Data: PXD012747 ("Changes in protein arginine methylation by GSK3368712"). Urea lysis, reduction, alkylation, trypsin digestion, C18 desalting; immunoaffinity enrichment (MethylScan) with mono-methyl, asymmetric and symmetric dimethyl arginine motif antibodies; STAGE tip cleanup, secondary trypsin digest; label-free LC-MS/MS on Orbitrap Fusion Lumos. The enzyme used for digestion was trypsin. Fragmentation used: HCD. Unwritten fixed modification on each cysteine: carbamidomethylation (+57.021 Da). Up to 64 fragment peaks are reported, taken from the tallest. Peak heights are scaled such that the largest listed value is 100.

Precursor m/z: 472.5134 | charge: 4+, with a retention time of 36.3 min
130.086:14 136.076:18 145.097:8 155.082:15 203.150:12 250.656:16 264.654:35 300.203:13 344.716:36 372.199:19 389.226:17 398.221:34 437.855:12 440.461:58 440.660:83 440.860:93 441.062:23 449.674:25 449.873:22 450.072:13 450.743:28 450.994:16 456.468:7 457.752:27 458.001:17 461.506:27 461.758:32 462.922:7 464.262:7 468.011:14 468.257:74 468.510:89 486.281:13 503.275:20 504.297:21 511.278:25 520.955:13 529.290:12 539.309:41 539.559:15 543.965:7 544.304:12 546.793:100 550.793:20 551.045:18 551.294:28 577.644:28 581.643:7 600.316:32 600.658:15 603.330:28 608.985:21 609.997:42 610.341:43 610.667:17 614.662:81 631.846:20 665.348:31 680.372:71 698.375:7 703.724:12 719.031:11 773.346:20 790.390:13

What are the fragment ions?
203.15 y1 | 300.20 y2 | 504.30 y4 | 344.72 y5++ | 503.28 y8++ | 546.79 y9++ | 603.33 y10++ | 631.85 y11++ | 680.37 y12++ | 543.97 y14+++ | 577.64 y15+++ | 372.20 b3 | 264.65 b4++ | 600.32 b11++ | 486.28 y4-H2O | 511.28 b4-NH3 | 665.35 b6-NH3 | 389.23 b7-H2O++ | 468.01 precursor-H2O++++ | 468.26 precursor-NH3++++ | 468.51 precursor-NH3++++ 13C | 544.30 y14+++ 13C

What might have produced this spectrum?
RTNRPGISTTDR[Dimethyl]GFPR[Dimethyl]
P(correct): 0.90

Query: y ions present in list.
y1, y2, y4, y5, y8, y9, y10, y11, y12, y14 and y15.

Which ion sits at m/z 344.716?
m/z 344.716 represents y5++, namely the last 5 residues (RGFPR), charge 2+.

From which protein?
Polyadenylate-binding protein 2 (PABPN1, Q86U42), residues 248 to 263; it is shared, with other genes numbering 1.